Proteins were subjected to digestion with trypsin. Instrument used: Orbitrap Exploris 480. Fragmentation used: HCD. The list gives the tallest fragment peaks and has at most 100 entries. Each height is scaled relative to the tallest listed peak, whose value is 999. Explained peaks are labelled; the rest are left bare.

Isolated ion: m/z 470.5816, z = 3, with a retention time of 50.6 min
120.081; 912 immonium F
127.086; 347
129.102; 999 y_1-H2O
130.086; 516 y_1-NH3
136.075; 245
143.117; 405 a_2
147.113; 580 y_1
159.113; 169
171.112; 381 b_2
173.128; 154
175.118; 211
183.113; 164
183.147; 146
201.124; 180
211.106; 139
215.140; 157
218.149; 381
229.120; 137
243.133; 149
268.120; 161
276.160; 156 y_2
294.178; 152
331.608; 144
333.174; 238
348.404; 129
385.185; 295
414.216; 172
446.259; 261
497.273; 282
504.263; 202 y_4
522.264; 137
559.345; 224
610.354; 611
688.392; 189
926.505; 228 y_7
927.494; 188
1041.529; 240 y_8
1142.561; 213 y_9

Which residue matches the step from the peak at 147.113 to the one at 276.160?
That is a gap of 129.047, so it matches glutamate (E) (residue mass 129.043).

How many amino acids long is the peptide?
The peptide is 12 residues long.

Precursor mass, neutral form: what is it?
It is 1408.723 Da, since (m/z − 1.00728) × 3 gives that value.

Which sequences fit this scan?
IGPTDFFKDLEK
Certainty: 0.99
Probably mixed in: DGKPVLIELIDAK/3 at m/z 470.95, with 218.149 [y_2]; 333.174 [y_3]; 446.259 [y_4]; 497.273 [b_5]; 559.345 [y_5]; 610.354 [b_6]